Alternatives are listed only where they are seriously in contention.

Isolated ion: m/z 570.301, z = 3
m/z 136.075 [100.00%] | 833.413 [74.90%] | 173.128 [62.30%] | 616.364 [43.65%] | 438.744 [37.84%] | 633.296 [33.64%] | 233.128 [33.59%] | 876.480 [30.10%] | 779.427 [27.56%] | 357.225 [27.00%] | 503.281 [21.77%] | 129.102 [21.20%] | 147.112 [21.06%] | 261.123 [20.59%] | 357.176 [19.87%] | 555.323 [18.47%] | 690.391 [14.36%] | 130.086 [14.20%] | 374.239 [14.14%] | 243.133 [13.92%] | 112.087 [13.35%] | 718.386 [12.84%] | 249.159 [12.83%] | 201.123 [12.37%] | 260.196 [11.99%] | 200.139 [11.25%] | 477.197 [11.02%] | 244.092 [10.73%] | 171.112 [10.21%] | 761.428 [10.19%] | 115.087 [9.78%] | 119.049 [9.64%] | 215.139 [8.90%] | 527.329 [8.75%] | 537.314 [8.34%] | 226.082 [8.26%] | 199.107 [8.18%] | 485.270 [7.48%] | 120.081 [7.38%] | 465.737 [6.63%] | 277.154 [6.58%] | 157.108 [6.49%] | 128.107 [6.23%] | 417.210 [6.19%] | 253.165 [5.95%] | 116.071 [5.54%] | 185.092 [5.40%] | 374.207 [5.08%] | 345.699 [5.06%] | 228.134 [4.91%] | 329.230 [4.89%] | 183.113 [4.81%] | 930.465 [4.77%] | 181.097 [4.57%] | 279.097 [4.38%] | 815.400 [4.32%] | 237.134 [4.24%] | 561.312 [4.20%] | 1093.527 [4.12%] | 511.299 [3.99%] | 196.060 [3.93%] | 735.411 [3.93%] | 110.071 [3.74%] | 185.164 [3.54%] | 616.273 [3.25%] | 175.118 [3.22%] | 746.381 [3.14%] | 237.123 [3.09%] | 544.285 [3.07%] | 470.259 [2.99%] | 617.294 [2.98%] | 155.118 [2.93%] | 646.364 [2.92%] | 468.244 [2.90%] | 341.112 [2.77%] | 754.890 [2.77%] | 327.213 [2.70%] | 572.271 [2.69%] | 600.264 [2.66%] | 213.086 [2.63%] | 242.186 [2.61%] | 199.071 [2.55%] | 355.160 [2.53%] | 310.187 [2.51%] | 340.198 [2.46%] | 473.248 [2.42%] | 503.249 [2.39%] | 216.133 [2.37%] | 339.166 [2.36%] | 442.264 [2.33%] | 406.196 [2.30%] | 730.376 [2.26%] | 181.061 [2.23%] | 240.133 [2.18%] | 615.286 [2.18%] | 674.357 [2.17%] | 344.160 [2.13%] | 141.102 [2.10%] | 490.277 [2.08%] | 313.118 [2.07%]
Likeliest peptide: SIRPTYDPYLENLK - almost certain
Calculated monoisotopic mass: 1707.8832 Da | Share of listed intensity explained: 82%
Annotation:
ion	m/z
y1	147.112
y2	260.196
y3	374.239
y4	503.281
y5	616.364
y6	779.427
y7	876.480
y7++	438.744
y12++	754.890
b2	201.123
b3	357.225
b5	555.323
b6	718.386
b7	833.413
b7++	417.210
b8	930.465
b8++	465.737
b9	1093.527
y1-H2O	129.102
y1-NH3	130.086
y2-H2O	242.186
y4-H2O	485.270
y12-NH3++	746.381
b2-H2O	183.113
b3-NH3	340.198
b5-H2O	537.314
b7-H2O	815.400
a2	173.128
a3	329.230
a5	527.329
a6	690.391
PT-CO internal	171.112
PT-H2O internal	181.097
DP-CO internal	185.092
PT internal	199.107
NL-CO internal	200.139
DP internal	213.086
LE-CO internal	215.139
EN-H2O internal	226.082
NL internal	228.134
PY-CO internal	233.128
LE internal	243.133
EN internal	244.092
YL-CO internal	249.159
PY internal	261.123
YL internal	277.154
YD internal	279.097
LEN-H2O internal	339.166
LEN internal	357.176
PYL internal	374.207
YLE internal	406.196
LENL internal	470.259
PTYD internal	477.197
PYLE internal	503.249
PYLEN internal	617.294
PYLENL internal	730.376
R-NH3 immonium	112.087
Y immonium	136.075

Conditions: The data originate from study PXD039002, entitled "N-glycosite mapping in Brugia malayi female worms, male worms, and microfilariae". Source organism: Brugia malayi. Sample conditions: material: microfilariae; time: microfilariae; treatment: PNGase F deglycosylation in 18O water; extract: total tryptic peptides (no enrichment). Digested with trypsin. Run on Q Exactive, fragmented with HCD.